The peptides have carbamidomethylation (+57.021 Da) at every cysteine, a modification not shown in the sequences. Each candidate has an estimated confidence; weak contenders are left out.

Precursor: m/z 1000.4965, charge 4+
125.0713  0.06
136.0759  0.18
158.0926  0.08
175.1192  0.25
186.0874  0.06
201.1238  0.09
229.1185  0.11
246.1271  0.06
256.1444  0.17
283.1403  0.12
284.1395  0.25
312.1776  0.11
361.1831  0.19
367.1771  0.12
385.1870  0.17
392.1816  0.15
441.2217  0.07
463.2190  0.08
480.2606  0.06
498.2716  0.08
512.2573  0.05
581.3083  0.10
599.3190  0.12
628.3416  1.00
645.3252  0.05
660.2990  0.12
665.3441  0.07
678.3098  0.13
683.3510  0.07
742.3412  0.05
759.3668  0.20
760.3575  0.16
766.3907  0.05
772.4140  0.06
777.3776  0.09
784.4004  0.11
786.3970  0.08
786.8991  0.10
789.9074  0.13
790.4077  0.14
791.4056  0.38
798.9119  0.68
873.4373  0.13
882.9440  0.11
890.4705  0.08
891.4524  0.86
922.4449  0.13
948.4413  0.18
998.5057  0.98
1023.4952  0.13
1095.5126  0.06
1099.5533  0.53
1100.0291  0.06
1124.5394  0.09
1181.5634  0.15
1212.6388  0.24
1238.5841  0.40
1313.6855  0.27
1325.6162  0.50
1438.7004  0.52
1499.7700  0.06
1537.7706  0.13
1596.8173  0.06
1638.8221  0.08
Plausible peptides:
- (ac)-ERYDAVQHCRYVDEVVRNAPWTLTPEFLAEHR [90%]
Modified residues: acetylation on the N-terminus; Monoisotopic mass: 3997.9282 Da; Precursor error: +7.2 ppm; Matched intensity: 51%; Bonds covered: 12 of 31; Observed mass: 3997.957 Da
Annotated peaks: y8 998.5057 | y15²⁺ 891.4524 | y13²⁺ 798.9119 | y9 1099.5533 | y11 1313.6855 | y1 175.1192 | int. PW 284.1395 | y10 1212.6388 | Y immonium 136.0759 | int. PW-CO 256.1444 | int. PWT 385.1870 | y13-H2O²⁺ 13C 790.4077 | y13-H2O²⁺ 789.9074 | int. PWT-H2O 367.1771 | int. PWTLT 599.3190 | int. NAP 283.1403 | y2 312.1776 | int. EV 229.1185 | y15-NH3²⁺ 882.9440 | int. EV-CO 201.1238 | int. PWTL 498.2716 | y1-NH3 158.0926 | y3 441.2217 | y6 772.4140 | y12 1499.7700 | y13 1596.8173 | int. NA 186.0874 | y4 512.2573

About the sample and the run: Organism(s): Homo sapiens. Conditions of this sample: material: bladder tissue; method: LC-MS/MS, Q Exactive HF. Which fragmentation method? HCD.